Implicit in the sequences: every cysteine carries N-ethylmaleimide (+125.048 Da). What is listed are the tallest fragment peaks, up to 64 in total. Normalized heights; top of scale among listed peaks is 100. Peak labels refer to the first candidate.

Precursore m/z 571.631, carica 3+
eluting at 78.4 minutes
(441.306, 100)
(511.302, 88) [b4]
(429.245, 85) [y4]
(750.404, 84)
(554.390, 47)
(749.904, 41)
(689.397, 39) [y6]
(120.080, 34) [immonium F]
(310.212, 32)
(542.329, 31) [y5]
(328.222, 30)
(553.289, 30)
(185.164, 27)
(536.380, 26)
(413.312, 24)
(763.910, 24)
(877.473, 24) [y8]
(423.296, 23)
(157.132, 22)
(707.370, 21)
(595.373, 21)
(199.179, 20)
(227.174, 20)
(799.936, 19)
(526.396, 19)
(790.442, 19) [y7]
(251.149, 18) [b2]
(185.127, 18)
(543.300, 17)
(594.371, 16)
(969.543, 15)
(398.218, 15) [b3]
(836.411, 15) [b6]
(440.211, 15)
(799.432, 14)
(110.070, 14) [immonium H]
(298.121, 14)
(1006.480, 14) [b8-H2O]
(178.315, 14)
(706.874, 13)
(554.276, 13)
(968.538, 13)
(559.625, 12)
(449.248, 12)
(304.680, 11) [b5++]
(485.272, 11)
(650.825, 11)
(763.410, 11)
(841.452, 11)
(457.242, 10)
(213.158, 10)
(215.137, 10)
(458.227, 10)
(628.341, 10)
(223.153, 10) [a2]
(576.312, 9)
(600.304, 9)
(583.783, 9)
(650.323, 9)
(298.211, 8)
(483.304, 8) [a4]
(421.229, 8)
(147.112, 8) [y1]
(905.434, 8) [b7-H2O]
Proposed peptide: HIFLPCSTFIPNAK
Confidence in the match: 99%
Runners-up: none close
Mods: only the fixed ones | Elemental formula: C81H121N19O20S | Monoisotopic mass: 1711.8756 Da | Bond coverage: 10 of 13 | Observed mass: 1711.871 Da

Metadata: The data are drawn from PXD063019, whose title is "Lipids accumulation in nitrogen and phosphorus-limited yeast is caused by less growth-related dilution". Organisms in this study: Yarrowia lipolytica and Rhodotorula toruloides. Sample details: strain: IFO0880; material: cells; method: label-free data-dependent acquisition, Orbitrap Fusion Lumos. Peptides were produced with trypsin as the protease. MS2 fragmentation method: HCD.